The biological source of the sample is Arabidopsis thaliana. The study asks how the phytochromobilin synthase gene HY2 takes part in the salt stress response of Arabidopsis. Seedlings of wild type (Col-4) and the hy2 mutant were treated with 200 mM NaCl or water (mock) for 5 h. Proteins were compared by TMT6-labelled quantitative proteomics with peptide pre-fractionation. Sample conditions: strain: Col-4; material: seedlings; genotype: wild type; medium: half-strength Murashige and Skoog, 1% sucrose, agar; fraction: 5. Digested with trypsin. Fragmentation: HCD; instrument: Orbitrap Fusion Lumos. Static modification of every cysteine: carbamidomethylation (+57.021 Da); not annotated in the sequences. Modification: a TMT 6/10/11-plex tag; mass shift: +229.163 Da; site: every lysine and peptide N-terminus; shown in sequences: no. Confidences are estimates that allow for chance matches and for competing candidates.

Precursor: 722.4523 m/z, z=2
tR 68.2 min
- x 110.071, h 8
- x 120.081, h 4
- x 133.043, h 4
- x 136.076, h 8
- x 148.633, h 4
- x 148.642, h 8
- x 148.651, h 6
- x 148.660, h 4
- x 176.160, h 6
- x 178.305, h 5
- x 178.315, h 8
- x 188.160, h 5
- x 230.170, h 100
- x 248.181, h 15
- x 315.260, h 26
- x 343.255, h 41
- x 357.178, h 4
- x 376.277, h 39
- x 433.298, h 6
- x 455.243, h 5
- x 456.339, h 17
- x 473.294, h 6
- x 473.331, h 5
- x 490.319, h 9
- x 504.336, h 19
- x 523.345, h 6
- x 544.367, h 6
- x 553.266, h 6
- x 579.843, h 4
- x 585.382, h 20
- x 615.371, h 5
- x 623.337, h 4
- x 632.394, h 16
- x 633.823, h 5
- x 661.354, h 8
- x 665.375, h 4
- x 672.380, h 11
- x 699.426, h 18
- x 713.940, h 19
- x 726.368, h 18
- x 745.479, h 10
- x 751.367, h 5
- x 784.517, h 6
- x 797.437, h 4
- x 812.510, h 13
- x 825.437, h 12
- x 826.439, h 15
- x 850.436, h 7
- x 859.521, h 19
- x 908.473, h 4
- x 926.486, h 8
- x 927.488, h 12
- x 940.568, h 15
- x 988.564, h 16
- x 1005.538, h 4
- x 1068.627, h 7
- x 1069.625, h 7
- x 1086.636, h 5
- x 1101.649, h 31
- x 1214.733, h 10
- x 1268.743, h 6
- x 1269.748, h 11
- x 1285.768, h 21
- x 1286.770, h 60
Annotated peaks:
m/z 376.277: y1
m/z 504.336: y2
m/z 632.394: y3
m/z 745.479: y4
m/z 859.521: y5
m/z 988.564: y6
m/z 1101.649: y7
m/z 343.255: b1
m/z 456.339: b2
m/z 585.382: b3
m/z 699.426: b4
m/z 812.510: b5
m/z 940.568: b6
m/z 1068.627: b7
m/z 615.371: y3-NH3
m/z 315.260: a1
m/z 784.517: a5
m/z 713.940: p-NH3^2
m/z 357.178: int. LEN
m/z 230.170: cleaved tag
m/z 1069.625: b7 M+1
Possible peptides:
1. ILENLQQK (99%)
Theoretical neutral mass: 1442.8863 Da
Mass error: +2.6 ppm
Explained intensity: 55%
Bond coverage: 7 of 7